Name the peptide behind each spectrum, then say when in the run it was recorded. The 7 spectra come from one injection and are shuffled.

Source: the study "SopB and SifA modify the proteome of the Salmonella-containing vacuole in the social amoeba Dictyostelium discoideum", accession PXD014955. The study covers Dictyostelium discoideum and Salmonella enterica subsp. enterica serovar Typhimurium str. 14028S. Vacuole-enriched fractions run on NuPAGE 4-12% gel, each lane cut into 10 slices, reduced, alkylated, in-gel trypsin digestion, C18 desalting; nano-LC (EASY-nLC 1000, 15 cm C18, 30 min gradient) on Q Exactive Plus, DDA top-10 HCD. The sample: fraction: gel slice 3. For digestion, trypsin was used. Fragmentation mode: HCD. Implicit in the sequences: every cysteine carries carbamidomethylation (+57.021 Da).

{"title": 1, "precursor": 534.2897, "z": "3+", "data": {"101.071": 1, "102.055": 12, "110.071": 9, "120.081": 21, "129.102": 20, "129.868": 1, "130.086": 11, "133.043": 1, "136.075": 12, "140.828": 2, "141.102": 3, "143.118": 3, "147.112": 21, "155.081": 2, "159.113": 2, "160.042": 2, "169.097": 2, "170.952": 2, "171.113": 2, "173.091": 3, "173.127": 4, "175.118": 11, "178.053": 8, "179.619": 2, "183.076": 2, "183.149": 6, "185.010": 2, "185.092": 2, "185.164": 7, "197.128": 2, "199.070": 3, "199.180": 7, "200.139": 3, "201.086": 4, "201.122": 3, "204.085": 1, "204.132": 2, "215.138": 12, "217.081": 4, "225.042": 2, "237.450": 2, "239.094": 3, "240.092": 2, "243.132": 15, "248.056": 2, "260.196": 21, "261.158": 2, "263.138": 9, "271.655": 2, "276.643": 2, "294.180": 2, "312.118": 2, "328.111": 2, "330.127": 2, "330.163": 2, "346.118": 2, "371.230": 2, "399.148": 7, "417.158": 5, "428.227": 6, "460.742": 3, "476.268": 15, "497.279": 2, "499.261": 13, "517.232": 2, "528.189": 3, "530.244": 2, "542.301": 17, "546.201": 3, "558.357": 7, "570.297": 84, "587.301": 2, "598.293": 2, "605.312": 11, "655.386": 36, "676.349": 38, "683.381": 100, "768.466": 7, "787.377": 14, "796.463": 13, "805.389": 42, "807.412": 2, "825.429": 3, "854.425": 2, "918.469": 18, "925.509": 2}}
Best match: ARAEAAIIEAESEIK
Match confidence: high, 99%
Peak identities:
147.112  y1
260.196  y2
476.268  y4
605.312  y5
676.349  y6
805.389  y7
918.469  y8
428.227  b4
499.261  b5
570.297  b6
683.381  b7
796.463  b8
925.509  b9
129.102  y1-H2O
130.086  y1-NH3
371.230  y3-H2O
587.301  y5-H2O
330.163  y6-NH3(2+)
787.377  y7-H2O
276.643  b6-H2O(2+)
598.293  b12-NH3(2+)
542.301  a6
655.386  a7
768.466  a8
173.091  AE-CO internal
183.076  AE-H2O internal
199.070  ES-H2O internal
201.086  AE internal
215.138  IE-CO internal
217.081  ES internal
243.132  IE internal
312.118  EAE-H2O internal
330.127  EAE internal
417.158  EAES internal
102.055  imm. E
Retention time: 12.9 min

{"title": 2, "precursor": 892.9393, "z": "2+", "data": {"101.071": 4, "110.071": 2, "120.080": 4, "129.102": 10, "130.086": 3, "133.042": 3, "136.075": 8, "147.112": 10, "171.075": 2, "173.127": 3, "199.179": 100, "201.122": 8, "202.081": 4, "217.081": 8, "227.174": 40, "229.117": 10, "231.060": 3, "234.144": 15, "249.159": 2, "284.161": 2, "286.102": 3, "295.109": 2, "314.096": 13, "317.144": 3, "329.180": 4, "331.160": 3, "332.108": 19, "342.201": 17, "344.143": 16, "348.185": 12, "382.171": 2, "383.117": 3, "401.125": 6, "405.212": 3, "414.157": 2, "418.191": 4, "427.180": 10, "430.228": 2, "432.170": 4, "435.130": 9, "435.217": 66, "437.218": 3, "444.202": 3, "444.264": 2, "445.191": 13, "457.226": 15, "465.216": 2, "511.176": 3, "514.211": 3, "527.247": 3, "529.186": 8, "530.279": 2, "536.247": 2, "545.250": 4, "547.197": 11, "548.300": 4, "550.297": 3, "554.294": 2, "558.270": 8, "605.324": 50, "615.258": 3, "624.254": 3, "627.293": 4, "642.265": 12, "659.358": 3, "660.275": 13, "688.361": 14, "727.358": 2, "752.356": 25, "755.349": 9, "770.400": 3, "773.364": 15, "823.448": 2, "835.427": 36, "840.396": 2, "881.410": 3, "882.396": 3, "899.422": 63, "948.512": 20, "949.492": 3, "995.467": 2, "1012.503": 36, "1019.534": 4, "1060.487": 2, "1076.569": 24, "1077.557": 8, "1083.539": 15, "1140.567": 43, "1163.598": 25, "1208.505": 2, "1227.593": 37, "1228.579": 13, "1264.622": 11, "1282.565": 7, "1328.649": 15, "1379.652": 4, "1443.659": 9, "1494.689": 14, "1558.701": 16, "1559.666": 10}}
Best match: ILDDTSGAIFM[Oxidation]GISNSK
Match confidence: high, 99%
Peak identities:
147.112  y1
234.144  y2
348.185  y3
435.217  y4
548.300  y5
605.324  y6
752.356  y7
899.422  y8
1012.503  y9
1083.539  y10
1140.567  y11
1227.593  y12
1328.649  y13
1443.659  y14
1558.701  y15
227.174  b2
342.201  b3
457.226  b4
558.270  b5
773.364  b8
129.102  y1-H2O
130.086  y1-NH3
331.160  y3-NH3
418.191  y4-NH3
688.361  y7-CH4SO
835.427  y8-CH4SO
881.410  y8-H2O
882.396  y8-NH3
948.512  y9-CH4SO
995.467  y9-NH3
1076.569  y11-CH4SO
1163.598  y12-CH4SO
1494.689  y15-CH4SO
627.293  b6-H2O
755.349  b8-H2O
199.179  a2
530.279  a5
173.127  IS-CO internal
201.122  IS internal
202.081  SN internal
217.081  DT internal
229.117  LD internal
231.060  DD internal
295.109  FM[Oxidation] internal
314.096  DDT-H2O internal
317.144  TSGA internal
329.180  SGAI internal
332.108  DDT internal
344.143  LDD internal
445.191  LDDT internal
465.216  IFM[Oxidation]G internal
120.080  imm. F
Retention time: 16.4 min

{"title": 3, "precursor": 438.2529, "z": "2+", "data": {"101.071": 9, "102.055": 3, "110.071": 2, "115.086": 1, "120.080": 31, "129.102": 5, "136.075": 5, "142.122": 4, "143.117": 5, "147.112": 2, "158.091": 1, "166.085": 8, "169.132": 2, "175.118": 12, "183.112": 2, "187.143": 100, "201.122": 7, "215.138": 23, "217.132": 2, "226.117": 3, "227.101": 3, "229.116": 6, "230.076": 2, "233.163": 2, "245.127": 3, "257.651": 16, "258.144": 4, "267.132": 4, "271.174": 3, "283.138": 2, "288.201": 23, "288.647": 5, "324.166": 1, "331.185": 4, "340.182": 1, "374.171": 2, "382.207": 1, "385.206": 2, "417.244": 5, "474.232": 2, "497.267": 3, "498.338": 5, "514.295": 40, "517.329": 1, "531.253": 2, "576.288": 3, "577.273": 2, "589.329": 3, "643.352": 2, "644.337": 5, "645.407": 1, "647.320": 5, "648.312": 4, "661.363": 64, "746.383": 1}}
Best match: TIFPELR
Match confidence: high, 99%
Peak identities:
175.118  y1
288.201  y2
417.244  y3
514.295  y4
257.651  y4(2+)
661.363  y5
331.185  y5(2+)
215.138  b2
158.091  y1-NH3
271.174  y2-NH3
497.267  y4-NH3
643.352  y5-H2O
644.337  y5-NH3
187.143  a2
217.132  FP-CO internal
227.101  PE internal
245.127  FP internal
340.182  PEL internal
374.171  FPE internal
102.055  imm. E
120.080  imm. F
Retention time: 13.6 min

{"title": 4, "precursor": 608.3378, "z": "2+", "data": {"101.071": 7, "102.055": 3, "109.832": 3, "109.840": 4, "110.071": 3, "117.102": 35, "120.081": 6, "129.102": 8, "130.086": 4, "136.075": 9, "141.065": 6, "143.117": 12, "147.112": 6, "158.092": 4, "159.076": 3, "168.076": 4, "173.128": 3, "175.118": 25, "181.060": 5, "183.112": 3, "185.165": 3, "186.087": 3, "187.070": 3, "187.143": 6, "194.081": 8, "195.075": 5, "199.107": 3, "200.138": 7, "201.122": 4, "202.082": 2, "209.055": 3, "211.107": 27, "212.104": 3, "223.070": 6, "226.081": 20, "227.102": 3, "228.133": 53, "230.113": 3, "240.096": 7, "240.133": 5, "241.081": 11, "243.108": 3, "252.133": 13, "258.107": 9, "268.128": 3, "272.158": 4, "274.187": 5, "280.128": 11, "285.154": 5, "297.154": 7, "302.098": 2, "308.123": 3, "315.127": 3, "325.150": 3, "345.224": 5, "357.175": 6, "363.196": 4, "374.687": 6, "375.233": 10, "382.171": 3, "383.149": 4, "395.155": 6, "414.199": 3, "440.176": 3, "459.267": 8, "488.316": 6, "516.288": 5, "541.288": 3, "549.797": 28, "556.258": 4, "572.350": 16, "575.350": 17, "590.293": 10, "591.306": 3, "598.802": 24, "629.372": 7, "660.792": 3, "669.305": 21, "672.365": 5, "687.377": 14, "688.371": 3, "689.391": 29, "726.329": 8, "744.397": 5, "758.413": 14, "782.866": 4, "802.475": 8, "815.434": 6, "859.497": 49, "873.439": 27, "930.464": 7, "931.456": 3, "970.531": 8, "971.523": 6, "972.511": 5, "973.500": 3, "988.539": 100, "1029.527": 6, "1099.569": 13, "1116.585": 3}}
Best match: VQEGLNSLTVR
Match confidence: high, 99%
Peak identities:
175.118  y1
274.187  y2
375.233  y3
488.316  y4
575.350  y5
689.391  y6
802.475  y7
859.497  y8
988.539  y9
228.133  b2
357.175  b3
414.199  b4
158.092  y1-NH3
672.365  y6-NH3
970.531  y9-H2O
1099.569  y10-NH3
549.797  y10-H2O(2+)
211.107  b2-NH3
200.138  a2
159.076  EG-CO internal
173.128  SL-CO internal
183.112  SL-H2O internal
187.070  EG internal
201.122  SL internal
202.082  NS internal
230.113  QE-CO internal
240.096  QE-H2O internal
258.107  QE internal
285.154  GLN internal
315.127  QEG internal
101.071  imm. Q
102.055  imm. E
Retention time: 10.7 min

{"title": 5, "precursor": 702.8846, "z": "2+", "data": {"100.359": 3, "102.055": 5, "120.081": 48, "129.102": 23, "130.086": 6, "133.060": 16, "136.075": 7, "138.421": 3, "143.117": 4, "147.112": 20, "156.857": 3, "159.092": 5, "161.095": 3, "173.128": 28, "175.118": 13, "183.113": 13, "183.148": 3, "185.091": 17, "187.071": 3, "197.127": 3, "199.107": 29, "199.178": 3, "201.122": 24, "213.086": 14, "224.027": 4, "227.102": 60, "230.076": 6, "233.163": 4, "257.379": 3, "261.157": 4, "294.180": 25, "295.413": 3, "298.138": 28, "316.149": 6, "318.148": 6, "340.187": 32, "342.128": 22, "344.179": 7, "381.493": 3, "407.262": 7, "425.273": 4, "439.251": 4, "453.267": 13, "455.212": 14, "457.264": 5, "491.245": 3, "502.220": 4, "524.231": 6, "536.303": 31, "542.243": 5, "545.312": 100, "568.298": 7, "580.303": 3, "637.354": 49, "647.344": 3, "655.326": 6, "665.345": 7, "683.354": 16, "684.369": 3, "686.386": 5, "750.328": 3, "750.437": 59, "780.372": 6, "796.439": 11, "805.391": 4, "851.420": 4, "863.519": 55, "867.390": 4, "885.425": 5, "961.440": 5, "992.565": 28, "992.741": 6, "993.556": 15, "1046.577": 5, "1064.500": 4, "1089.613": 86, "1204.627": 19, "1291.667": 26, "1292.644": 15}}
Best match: ISDPELITEIFK
Match confidence: high, 99%
Peak identities:
147.112  y1
294.180  y2
407.262  y3
536.303  y4
637.354  y5
750.437  y6
863.519  y7
992.565  y8
1089.613  y9
545.312  y9(2+)
1204.627  y10
1291.667  y11
201.122  b2
316.149  b3
542.243  b5
655.326  b6
129.102  y1-H2O
130.086  y1-NH3
183.113  b2-H2O
298.138  b3-H2O
524.231  b5-H2O
173.128  a2
185.091  DP-CO internal
199.107  PE-CO internal
213.086  DP internal
227.102  PE internal
233.163  IF-CO internal
261.157  IF internal
340.187  PEL internal
342.128  DPE internal
344.179  ITE internal
453.267  PELI internal
455.212  DPEL internal
457.264  ELIT internal
491.245  TEIF internal
683.354  PELITE internal
102.055  imm. E
120.081  imm. F
Retention time: 20.3 min

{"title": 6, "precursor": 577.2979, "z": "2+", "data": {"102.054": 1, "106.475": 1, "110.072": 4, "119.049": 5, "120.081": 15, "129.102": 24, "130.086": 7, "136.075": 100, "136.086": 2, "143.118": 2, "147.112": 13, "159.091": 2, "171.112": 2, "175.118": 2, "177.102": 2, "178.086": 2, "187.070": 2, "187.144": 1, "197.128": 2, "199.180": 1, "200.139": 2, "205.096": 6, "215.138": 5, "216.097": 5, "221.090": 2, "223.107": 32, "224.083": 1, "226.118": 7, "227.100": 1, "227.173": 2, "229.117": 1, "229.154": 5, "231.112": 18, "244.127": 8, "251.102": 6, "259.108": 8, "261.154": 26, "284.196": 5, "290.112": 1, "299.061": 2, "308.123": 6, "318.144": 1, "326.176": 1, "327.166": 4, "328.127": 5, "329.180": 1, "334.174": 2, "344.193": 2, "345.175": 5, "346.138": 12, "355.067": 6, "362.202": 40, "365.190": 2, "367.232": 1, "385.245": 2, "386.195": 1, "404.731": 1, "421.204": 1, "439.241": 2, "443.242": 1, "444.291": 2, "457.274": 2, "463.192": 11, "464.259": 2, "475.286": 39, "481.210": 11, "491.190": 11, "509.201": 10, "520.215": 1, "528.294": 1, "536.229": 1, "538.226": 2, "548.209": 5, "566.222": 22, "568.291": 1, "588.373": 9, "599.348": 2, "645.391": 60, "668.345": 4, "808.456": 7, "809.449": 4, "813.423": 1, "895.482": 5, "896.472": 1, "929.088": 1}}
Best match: [Gln->pyro-Glu]-QFSYGLITNK
Match confidence: high, 99%
Peak identities:
147.112  y1
261.154  y2
362.202  y3
475.286  y4
588.373  y5
645.391  y6
808.456  y7
404.731  y7(2+)
895.482  y8
259.108  b2
346.138  b3
509.201  b4
566.222  b5
129.102  y1-H2O
130.086  y1-NH3
244.127  y2-NH3
344.193  y3-H2O
345.175  y3-NH3
457.274  y4-H2O
439.241  y8-H2O(2+)
328.127  b3-H2O
491.190  b4-H2O
548.209  b5-H2O
231.112  a2
318.144  a3
538.226  a5
568.291  parent-H2O(2+)
143.118  GL-CO internal
171.112  GL internal
187.144  IT-CO internal
197.128  IT-H2O internal
199.180  LI-CO internal
215.138  IT internal
216.097  TN internal
221.090  YG internal
223.107  SY-CO internal
227.173  LI internal
251.102  SY internal
284.196  GLI internal
290.112  SYG-H2O internal
308.123  SYG internal
329.180  ITN internal
334.174  YGL internal
385.245  GLIT internal
421.204  SYGL internal
120.081  imm. F
136.075  imm. Y
Retention time: 18.2 min

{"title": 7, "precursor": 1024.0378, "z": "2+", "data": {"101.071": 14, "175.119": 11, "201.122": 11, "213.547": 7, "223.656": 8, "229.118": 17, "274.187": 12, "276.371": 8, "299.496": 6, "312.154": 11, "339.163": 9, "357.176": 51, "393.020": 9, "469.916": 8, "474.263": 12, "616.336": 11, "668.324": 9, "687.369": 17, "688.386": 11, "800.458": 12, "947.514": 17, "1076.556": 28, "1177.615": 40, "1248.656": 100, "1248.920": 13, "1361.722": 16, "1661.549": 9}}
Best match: VEQLDTIATEFIAAAAEVR
Match confidence: high, 99%
Peak identities:
175.119  y1
274.187  y2
474.263  y4
616.336  y6
687.369  y7
800.458  y8
947.514  y9
1076.556  y10
1177.615  y11
1248.656  y12
1361.722  y13
229.118  b2
357.176  b3
339.163  b3-H2O
668.324  b6-H2O
201.122  a2
101.071  imm. Q
Retention time: 25.5 min